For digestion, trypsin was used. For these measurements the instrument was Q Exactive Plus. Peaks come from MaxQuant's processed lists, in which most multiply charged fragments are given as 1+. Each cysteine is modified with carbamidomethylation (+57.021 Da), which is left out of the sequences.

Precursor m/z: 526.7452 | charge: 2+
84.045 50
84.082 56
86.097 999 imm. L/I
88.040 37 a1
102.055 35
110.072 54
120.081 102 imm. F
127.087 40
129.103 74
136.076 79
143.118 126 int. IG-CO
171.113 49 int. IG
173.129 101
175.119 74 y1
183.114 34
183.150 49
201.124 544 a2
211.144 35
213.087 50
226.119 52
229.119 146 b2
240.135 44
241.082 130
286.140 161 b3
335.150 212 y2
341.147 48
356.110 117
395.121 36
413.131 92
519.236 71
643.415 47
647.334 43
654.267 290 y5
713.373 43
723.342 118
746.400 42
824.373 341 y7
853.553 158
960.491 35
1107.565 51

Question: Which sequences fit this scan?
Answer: DIGLGFDCR
Confidence: almost certain
Alternatives: none in contention